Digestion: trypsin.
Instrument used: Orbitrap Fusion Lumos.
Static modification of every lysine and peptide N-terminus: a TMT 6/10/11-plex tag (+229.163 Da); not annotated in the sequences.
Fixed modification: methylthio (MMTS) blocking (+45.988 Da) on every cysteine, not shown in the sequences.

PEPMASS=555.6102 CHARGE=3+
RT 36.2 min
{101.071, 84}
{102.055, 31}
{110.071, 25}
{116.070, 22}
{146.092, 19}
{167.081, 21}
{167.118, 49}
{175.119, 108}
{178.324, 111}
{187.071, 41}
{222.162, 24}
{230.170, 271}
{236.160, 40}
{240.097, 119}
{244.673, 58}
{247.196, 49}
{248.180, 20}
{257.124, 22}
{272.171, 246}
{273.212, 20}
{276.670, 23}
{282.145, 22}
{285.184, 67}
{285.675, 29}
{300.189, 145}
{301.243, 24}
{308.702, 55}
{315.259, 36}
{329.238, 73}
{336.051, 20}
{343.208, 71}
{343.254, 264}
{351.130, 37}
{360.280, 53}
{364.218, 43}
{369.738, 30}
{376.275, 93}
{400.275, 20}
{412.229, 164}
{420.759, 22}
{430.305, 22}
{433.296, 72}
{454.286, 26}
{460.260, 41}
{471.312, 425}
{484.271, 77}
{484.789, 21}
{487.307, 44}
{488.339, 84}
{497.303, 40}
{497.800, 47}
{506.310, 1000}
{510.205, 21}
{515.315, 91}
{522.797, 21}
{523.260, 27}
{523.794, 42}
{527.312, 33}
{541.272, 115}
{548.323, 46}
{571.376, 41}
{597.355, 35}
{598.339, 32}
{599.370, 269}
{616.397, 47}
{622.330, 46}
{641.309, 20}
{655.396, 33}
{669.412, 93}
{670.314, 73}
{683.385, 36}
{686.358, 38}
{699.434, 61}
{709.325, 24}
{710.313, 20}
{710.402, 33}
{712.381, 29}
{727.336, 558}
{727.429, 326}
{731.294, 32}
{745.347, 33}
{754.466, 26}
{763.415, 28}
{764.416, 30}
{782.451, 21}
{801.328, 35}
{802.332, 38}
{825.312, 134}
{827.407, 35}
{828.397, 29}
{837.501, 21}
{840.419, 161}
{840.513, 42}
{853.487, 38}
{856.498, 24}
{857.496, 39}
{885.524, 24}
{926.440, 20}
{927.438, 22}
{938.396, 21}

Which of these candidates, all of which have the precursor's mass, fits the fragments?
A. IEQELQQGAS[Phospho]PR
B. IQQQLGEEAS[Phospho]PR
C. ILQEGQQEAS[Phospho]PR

IQQQLGEEAS[Phospho]PR, option B.

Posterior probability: 98%
Ions assigned:
y1	175.119
y2	272.171
y4	510.205
y7	825.312
y8	938.396
b1	343.254
b2	471.312
b3	599.370
b4	727.429
b5	840.513
y4-H3PO4	412.229
y5-H3PO4	541.272
y6-H3PO4	670.314
y7-H3PO4	727.336
y8-H3PO4	840.419
b2-NH3	454.286
b4-NH3	710.402
a1	315.259
a3	571.376
a4	699.434
internal-GE	187.071
internal-QQ	257.124
imm(Q)	101.071
imm(E)	102.055
intact tag	230.170